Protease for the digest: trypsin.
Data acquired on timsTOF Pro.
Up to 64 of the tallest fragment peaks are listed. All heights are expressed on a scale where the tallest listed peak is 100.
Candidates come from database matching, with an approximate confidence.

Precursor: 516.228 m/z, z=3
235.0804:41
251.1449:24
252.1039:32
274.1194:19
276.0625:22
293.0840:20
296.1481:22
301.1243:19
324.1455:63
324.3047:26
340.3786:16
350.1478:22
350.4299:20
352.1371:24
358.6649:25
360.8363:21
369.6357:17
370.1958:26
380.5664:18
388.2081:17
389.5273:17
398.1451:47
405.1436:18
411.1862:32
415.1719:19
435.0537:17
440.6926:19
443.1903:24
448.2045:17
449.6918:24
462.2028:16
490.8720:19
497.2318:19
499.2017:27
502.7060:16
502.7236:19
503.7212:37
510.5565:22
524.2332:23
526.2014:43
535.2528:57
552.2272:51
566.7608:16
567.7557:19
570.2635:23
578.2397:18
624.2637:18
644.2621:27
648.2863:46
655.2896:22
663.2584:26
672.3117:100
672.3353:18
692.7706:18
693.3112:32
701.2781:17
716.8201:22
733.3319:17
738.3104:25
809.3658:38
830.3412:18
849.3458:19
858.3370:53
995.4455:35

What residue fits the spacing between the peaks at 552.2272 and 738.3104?
A difference of 186.0832 is observed; it matches tryptophan (W), residue mass 186.0793.

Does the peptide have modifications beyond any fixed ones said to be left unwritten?
Yes, this peptide carries carbamidomethylation on C9.

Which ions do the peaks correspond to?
{"672.31": "y5", "535.25": "y4", "858.34": "b6-NH3", "552.23": "b4", "398.15": "b3-NH3", "648.29": "y9^2+", "235.08": "b2-NH3", "809.37": "y6", "995.45": "y7", "738.31": "b5", "524.23": "a4", "510.56": "prec-NH3^3+", "716.82": "y10^2+", "655.29": "y5-NH3", "415.17": "b3", "405.14": "y3-NH3", "624.26": "int. HYHW", "388.21": "int. HHL", "566.76": "y8^2+"}

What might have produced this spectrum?
NHYHWHHLC(cam)DK
ID confidence: 99%
Alternatives: -

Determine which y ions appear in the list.
y4, y5, y6, y7, y8, y9 and y10.